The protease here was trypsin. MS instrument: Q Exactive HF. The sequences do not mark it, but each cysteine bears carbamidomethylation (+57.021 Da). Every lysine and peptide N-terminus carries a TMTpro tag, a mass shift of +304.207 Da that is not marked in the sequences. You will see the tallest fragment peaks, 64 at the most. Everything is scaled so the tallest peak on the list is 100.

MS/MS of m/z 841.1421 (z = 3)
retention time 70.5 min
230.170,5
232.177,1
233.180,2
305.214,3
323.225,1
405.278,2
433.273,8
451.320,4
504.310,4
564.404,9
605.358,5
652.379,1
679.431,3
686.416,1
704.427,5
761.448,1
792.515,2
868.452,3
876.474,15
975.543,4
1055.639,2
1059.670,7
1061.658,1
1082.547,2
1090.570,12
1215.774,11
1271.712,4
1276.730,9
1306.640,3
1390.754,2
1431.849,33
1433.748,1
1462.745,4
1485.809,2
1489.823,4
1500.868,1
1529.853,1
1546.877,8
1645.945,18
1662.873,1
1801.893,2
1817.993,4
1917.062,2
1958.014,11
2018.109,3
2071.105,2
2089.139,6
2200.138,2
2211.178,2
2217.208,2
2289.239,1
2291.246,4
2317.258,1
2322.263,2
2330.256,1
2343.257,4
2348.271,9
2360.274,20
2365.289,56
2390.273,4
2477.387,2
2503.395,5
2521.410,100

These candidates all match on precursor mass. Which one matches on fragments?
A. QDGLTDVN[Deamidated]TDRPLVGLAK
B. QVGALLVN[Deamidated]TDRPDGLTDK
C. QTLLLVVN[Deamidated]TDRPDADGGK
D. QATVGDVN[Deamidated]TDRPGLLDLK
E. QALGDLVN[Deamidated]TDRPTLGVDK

D, namely QATVGDVN[Deamidated]TDRPGLLDLK.

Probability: 0.99
Assigned peaks: whole tag (305.214); a1 (405.278); b1 (433.273); y1 (451.320); b2 (504.310); y2 (564.404); b3 (605.358); y3 (679.431); b4-H2O (686.416); b4 (704.427); b5 (761.448); y4 (792.515); b6 (876.474); b7 (975.543); y7 (1059.670); b8 (1090.570); y8 (1215.774); b10 (1306.640); y10 (1431.849); b11 (1462.745); y11-NH3 (1529.853); y11 (1546.877); y12 (1645.945); y14 (1817.993); y15 (1917.062); b16 (1958.014); y16 (2018.109); b17 (2071.105); y17 (2089.139); p (2521.410)